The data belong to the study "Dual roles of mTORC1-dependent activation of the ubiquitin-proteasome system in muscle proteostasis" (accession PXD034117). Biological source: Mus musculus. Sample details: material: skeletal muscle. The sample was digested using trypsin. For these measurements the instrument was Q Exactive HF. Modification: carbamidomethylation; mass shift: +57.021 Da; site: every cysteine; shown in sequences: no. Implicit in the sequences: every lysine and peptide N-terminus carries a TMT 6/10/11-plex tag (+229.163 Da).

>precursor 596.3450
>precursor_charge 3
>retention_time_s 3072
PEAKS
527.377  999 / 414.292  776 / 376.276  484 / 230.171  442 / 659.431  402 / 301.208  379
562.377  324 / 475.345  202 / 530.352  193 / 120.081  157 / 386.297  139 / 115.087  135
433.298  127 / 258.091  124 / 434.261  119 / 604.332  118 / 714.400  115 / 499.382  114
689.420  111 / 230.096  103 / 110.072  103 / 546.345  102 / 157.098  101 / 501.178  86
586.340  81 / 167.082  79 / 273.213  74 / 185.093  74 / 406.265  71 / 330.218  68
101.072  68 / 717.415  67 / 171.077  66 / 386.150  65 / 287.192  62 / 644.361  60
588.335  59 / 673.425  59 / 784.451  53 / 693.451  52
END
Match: AILPCQDTPSVK
Confidence: 99%
Chemical formula: C73[13C]8H137N17[15N]2O23S | Calculated mass: 1786.0065 Da | Mass error: +3.8 ppm | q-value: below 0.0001 | Precursor neutral mass: 1786.013 Da
Fragment ions: y1 376.276; y2 475.345; y3 562.377; y4 659.431; y4²⁺ 330.218; b1 301.208; b2 414.292; b3 527.377; a1 273.213; a2 386.297; a3 499.382; internal PS-CO 157.098; internal PS-H2O 167.082; internal PS 185.093; internal PC-CO 230.096; internal PC 258.091; internal PCQ 386.150; internal PCQD 501.178; imm Q 101.072; intact tag 230.171